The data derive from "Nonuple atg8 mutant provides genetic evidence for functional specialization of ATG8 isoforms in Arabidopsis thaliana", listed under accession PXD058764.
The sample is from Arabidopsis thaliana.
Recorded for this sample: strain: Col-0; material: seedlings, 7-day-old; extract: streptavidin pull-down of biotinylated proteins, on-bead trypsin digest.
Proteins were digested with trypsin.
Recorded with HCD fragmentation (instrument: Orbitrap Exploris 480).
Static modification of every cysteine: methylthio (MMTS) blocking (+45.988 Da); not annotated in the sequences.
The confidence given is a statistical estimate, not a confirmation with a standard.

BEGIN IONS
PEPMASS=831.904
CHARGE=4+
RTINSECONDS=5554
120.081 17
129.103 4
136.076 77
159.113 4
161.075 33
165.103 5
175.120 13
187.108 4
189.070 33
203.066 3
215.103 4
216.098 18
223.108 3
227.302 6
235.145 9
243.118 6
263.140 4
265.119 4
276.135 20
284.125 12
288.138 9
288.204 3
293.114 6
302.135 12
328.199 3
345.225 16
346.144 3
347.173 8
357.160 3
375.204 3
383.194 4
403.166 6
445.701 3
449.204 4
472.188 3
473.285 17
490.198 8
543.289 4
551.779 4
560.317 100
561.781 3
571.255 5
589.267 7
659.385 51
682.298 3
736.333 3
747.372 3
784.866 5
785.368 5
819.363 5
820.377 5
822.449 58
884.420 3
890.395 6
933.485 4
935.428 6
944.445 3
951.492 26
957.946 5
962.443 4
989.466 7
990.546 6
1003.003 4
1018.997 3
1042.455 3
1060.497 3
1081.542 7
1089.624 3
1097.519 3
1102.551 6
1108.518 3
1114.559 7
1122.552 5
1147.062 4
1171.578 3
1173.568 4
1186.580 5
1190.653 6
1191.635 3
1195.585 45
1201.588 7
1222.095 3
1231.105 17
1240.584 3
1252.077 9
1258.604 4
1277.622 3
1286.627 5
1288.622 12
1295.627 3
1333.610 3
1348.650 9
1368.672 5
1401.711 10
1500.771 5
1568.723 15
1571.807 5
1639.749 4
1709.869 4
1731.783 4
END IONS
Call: GMVDSVFQAPMGTGTHHAVLSSYEYVSQGLR [99%]
PTMs: none
Molecular formula: C145H222N40O46S2
Share of listed intensity explained: 80%
Bonds covered: 24 of 30
Measured neutral mass: 3323.587 Da
Explained peaks:
120.081  imm(F)
136.076  imm(Y)
159.113  int(SV-CO)
161.075  a2
175.120  y1
187.108  int(SV)
189.070  b2
203.066  int(DS)
215.103  int(VD)
216.098  int(SQ)
235.145  int(YV-CO)
263.140  int(YV)
265.119  int(YE-CO)
276.135  int(FQ)
284.125  int(VDS-H2O)
288.138  b3
288.204  y2
293.114  int(YE)
302.135  int(VDS)
328.199  y3-NH3
345.225  y3
346.144  int(MVD)
347.173  int(FQA)
357.160  int(APMG)
375.204  int(VFQ)
403.166  b4
449.204  int(DSVF)
472.188  b5-H2O
473.285  y4
490.198  b5
543.289  y5-NH3
560.317  y5
571.255  b6-H2O
589.267  b6
659.385  y6
736.333  b7
822.449  y7
933.485  y8-H2O
935.428  b9
951.492  y8
962.443  b19 2+
1018.997  b20 2+
1081.542  y20 2+
1114.559  y9
1147.062  y21 2+
1186.580  y22-H2O 2+
1195.585  y22 2+
1201.588  y10
1222.095  y23-H2O 2+
1231.105  y23 2+
1252.077  b24 2+
1286.627  y24-NH3 2+
1288.622  y11
1333.610  b25 2+
1368.672  y25 2+
1401.711  y12
1500.771  y13
1571.807  y14